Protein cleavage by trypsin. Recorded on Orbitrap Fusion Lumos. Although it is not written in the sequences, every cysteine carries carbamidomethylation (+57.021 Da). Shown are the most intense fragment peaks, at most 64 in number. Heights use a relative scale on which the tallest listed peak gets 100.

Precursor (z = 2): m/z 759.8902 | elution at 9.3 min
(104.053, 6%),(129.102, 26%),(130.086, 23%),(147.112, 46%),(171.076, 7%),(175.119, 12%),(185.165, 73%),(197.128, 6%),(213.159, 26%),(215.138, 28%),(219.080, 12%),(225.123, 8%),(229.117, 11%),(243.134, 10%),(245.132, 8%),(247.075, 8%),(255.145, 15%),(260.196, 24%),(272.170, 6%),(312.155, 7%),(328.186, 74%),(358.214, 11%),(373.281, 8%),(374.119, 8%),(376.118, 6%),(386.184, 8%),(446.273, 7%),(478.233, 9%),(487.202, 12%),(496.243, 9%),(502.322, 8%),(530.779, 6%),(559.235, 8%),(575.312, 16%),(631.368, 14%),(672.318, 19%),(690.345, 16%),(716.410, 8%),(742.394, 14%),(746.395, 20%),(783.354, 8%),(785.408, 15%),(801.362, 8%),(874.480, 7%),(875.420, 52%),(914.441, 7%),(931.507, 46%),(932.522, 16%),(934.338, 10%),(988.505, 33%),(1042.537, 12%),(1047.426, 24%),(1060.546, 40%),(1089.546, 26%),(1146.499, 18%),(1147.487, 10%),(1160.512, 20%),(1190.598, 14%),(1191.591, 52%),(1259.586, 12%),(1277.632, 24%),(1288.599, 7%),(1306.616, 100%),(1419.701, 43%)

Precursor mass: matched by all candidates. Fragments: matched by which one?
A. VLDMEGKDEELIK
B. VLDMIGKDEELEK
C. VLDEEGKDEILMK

Answer: A, VLDMEGKDEELIK. For the b and y ions, the match counts are 17 for A, 8 for B and 6 for C.

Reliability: 99%
Fragment assignments:
m/z 147.112: y1 +K
m/z 260.196: y2 +I
m/z 373.281: y3 +L
m/z 502.322: y4 +E
m/z 631.368: y5 +E
m/z 746.395: y6 +D
m/z 874.480: y7 +K
m/z 931.507: y8 +G
m/z 1060.546: y9 +E
m/z 530.779: y9^2
m/z 1191.591: y10 +M
m/z 1306.616: y11 +D
m/z 1419.701: y12 +L
m/z 213.159: b2 +VL
m/z 328.186: b3 +D
m/z 1146.499: b10
m/z 1259.586: b11 +L
m/z 129.102: y1-H2O
m/z 130.086: y1-NH3
m/z 1042.537: y9-H2O
m/z 1288.599: y11-H2O
m/z 185.165: a2
m/z 215.138: int(EL-CO)
m/z 219.080: int(DM-CO)
m/z 225.123: int(EL-H2O)
m/z 229.117: int(LD)
m/z 243.134: int(EL)
m/z 247.075: int(DM)
m/z 374.119: int(DEE)
m/z 376.118: int(DME)
m/z 487.202: int(DEEL)
m/z 104.053: imm(M)